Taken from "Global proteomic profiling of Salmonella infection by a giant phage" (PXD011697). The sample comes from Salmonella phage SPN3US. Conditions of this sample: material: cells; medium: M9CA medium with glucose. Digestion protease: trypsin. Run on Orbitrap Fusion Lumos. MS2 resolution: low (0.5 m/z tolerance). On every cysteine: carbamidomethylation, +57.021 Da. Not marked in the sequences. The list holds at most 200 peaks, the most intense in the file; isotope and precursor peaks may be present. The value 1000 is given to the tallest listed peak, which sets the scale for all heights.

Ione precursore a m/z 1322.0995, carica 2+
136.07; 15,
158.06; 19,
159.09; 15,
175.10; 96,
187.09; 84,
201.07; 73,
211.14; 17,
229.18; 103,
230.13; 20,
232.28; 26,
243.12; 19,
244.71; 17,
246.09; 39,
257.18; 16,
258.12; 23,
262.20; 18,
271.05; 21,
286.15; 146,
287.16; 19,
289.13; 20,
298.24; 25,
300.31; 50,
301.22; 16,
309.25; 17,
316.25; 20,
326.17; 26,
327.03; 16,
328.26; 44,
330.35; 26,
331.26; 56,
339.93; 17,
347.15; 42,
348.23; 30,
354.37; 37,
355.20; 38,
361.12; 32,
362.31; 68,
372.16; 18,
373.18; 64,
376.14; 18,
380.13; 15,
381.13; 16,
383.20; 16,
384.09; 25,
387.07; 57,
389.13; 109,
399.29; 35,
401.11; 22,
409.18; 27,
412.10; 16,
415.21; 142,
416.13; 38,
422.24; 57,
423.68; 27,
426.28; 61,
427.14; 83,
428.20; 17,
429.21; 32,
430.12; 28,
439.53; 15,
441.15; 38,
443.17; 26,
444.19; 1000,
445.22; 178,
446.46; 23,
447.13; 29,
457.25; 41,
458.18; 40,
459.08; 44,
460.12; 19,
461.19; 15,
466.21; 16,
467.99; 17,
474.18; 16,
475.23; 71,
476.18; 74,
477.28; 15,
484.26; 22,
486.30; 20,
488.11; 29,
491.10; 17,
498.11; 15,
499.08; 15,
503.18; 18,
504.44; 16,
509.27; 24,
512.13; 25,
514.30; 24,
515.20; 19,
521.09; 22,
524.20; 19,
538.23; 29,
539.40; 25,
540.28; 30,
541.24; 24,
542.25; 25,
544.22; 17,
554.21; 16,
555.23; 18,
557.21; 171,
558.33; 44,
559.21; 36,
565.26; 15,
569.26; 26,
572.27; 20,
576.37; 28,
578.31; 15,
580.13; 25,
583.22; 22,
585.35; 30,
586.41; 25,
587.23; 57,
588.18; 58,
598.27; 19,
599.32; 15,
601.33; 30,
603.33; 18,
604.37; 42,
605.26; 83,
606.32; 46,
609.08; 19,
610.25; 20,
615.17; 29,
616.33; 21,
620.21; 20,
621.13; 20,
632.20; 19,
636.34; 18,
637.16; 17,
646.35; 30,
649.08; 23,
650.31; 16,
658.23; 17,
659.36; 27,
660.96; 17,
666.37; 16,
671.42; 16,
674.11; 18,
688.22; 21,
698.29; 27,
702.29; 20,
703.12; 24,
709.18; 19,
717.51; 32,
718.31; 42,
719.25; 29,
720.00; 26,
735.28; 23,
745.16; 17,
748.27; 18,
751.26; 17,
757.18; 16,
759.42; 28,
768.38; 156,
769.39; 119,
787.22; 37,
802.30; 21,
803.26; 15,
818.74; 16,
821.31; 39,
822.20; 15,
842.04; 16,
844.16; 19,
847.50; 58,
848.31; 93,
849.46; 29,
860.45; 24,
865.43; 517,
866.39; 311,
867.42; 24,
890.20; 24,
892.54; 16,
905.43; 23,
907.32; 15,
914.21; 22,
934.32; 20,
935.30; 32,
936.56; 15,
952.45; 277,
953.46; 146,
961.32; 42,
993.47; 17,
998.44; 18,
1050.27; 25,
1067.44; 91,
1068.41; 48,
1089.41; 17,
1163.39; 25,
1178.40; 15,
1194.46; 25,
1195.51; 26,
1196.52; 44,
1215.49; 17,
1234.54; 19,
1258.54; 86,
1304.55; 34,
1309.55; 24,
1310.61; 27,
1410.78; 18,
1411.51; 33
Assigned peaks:
175.10 → y(1)
246.09 → y(2)
347.15 → y(3)
444.19 → y(4)
557.21 → y(5)
768.38 → y(7)
865.43 → y(8)
952.45 → y(9)
1067.44 → y(10)
1195.51 → y(11)
1309.55 → y(12)
286.15 → b(3)
415.21 → b(4)
514.30 → b(5)
601.33 → b(6)
787.22 → b(8)
427.14 → y(4)-NH3
540.28 → y(5)-NH3
583.22 → b(6)-H2O
201.07 → a(2)
258.12 → a(3)
229.18 → b(2) or y(2)-NH3
416.13 → b(4) M+1
428.20 → y(4)-NH3 M+1
445.22 → y(4) M+1
558.33 → y(5) M+1
866.39 → y(8) M+1
953.46 → y(9) M+1
1068.41 → y(10) M+1
Candidate: DLGEVSGESCQATNQDSPPNIPTAR
Certainty: confident, 99%
PTMs: only the fixed ones; Theoretical neutral mass: 2642.1878 Da; Precursor mass error: -1.3 ppm; Matched intensity: 45%; Order not shown by the fragments: D1-G3, G7-E8, S9-T13, P19-N20